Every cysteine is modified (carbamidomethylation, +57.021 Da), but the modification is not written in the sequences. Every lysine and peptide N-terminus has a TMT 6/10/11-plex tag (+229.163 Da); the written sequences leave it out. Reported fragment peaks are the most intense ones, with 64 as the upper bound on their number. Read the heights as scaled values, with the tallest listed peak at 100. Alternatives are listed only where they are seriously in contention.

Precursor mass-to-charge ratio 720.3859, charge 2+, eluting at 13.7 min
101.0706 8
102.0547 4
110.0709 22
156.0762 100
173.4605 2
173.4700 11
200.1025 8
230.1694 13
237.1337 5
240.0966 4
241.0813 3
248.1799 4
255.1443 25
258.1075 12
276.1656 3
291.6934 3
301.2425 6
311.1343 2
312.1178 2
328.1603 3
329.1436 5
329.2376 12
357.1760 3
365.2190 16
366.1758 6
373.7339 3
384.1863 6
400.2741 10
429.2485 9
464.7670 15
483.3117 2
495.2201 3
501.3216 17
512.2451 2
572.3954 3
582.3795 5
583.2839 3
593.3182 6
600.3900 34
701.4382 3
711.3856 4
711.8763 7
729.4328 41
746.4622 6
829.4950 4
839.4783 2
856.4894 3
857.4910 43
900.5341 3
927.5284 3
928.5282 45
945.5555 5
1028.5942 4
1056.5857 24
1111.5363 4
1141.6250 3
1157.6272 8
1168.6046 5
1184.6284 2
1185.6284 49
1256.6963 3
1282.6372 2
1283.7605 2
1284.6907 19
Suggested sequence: VATVEQAQEVH (confident)
Modified residues: only the fixed ones | Molecular formula: C59[13C]4H103N16[15N]O21 | Monoisotopic mass: 1438.7619 Da | Intensity explained: 85% | Protein match: Triosephosphate isomerase (CTHT_0025650, G0S613)
Peak assignments:
101.0706 8 Imm-Q
102.0547 4 Imm-E
110.0709 22 Imm-H
156.0762 100 y1
173.4605 2 ?
173.4700 11 ?
200.1025 8 internal-QA
230.1694 13 whole tag
237.1337 5 y2-H2O
240.0966 4 internal-EQ-H2O
241.0813 3 ?
248.1799 4 ?
255.1443 25 y2
258.1075 12 internal-EQ
276.1656 3 ?
291.6934 3 ?
301.2425 6 a1
311.1343 2 internal-EQA-H2O
312.1178 2 ?
328.1603 3 internal-QAQ
329.1436 5 internal-EQA
329.2376 12 b1
357.1760 3 internal-VEQ
365.2190 16 ?
366.1758 6 y3-H2O
373.7339 3 ?
384.1863 6 y3
400.2741 10 b2
429.2485 9 ?
464.7670 15 ?
483.3117 2 b3-H2O
495.2201 3 y4-NH3
501.3216 17 b3
512.2451 2 y4
572.3954 3 a4
582.3795 5 b4-H2O
583.2839 3 y5
593.3182 6 ?
600.3900 34 b4
701.4382 3 a5
711.3856 4 p-H2O 2+
711.8763 7 p-NH3 2+
729.4328 41 b5
746.4622 6 ?
829.4950 4 a6
839.4783 2 b6-H2O
856.4894 3 ?
857.4910 43 b6
900.5341 3 a7
927.5284 3 ?
928.5282 45 b7
945.5555 5 ?
1028.5942 4 a8
1056.5857 24 b8
1111.5363 4 y10
1141.6250 3 ?
1157.6272 8 a9
1168.6046 5 b9-NH3
1184.6284 2 ?
1185.6284 49 b9
1256.6963 3 a10
1282.6372 2 ?
1283.7605 2 ?
1284.6907 19 b10

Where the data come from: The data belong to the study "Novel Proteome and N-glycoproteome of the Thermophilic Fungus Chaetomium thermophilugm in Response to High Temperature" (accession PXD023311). Source organism: Thermochaetoides thermophila. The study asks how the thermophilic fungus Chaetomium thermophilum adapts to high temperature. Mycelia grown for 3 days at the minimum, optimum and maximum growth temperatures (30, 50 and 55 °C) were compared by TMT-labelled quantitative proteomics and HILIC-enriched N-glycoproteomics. Proteins were digested with trypsin. Mass spectrometer Q Exactive Plus, fragmentation HCD.